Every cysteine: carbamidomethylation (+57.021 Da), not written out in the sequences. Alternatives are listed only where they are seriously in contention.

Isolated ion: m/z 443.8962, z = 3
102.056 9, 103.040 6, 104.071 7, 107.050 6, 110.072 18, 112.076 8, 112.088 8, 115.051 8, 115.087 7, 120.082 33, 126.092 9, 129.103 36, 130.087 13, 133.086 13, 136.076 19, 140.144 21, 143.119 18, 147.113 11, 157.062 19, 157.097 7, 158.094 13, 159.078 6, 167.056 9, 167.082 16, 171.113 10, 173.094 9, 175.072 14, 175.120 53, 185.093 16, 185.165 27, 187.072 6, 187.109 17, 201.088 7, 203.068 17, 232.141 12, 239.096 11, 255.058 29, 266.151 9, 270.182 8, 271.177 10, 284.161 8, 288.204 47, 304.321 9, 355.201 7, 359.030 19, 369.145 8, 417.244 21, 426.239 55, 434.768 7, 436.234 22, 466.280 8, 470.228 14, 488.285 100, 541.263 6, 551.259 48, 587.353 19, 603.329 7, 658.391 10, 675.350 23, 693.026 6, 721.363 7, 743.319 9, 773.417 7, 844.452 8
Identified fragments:
* 102.056 = imm E
* 112.088 = imm R-NH3
* 158.094 = y1-NH3+
* 175.072 = a2+
* 175.120 = y1+
* 203.068 = b2+
* 266.151 = internal PSV-H2O
* 271.177 = y2-NH3+
* 284.161 = internal PSV
* 288.204 = y2+
* 355.201 = internal PSVA
* 369.145 = b4-H2O+
* 417.244 = y3+
* 470.228 = internal PSVAD
* 488.285 = y4+
* 541.263 = internal PSVADA
* 587.353 = y5+
* 658.391 = y6+
* 743.319 = b8+
* 773.417 = y7+
* 844.452 = y8+
Peptide matches:
#1 SDPSVADAVAELR (very strong, 99%)
Monoisotopic mass: 1328.6572 Da
Matched intensity: 38%
Bonds covered: 9 of 12
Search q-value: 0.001
Order not fixed by the main ion series: S1-D2, P3-V5

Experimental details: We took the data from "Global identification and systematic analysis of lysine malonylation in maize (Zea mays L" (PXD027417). Sample species: Zea mays. Recorded for this sample: strain: Qingnong-11; material: young leaves; time: four-leaf stage; setting: greenhouse, 25 °C; extract: anti-malonyllysine antibody enrichment of tryptic peptides. For digestion, trypsin was used. Instrument and fragmentation method: Q Exactive Plus, HCD.